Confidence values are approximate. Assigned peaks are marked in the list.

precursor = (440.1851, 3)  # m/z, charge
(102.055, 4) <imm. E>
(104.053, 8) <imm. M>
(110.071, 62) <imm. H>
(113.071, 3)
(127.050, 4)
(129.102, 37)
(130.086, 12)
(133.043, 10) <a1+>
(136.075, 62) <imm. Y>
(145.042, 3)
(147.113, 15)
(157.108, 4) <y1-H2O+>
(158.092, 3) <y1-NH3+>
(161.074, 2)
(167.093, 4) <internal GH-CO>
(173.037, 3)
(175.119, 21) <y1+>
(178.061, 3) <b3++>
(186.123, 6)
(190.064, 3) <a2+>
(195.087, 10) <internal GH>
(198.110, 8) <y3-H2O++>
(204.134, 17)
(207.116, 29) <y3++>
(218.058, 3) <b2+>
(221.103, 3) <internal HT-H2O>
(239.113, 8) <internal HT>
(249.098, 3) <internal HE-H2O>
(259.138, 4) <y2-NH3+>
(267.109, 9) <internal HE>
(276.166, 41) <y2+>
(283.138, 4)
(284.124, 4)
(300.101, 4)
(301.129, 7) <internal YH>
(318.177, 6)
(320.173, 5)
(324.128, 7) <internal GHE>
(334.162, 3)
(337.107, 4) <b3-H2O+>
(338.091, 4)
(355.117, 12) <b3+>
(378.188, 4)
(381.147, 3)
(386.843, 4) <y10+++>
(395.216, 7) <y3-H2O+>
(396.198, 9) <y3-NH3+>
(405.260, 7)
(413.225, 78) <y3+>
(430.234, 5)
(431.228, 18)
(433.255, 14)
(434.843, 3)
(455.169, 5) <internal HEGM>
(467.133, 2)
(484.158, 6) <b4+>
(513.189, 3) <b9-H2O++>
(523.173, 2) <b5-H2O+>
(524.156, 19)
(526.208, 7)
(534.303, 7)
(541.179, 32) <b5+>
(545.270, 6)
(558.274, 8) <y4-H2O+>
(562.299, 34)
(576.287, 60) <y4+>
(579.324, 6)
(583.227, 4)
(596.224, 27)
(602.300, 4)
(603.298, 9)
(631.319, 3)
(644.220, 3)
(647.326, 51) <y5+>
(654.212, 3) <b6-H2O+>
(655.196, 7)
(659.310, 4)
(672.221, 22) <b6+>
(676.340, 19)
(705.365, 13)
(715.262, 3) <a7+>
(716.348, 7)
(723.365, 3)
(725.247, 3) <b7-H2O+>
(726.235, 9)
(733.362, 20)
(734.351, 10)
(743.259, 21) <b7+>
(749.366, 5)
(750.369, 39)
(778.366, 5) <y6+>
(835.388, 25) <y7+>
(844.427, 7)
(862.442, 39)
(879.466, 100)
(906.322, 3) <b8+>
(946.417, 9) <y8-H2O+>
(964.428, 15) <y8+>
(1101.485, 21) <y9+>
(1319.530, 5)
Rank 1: C[Carbamidomethyl]GHEGMAYHTR - near certain
Modified residues: carbamidomethylation on C1
Error: -0.6 ppm
Bond coverage: 10 of 10
Measured neutral mass: 1317.533 Da
Stretches of unproven order: none

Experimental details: Sample details: material: cells. Peptides were produced with trypsin as the protease. Spectra from Orbitrap Fusion Lumos.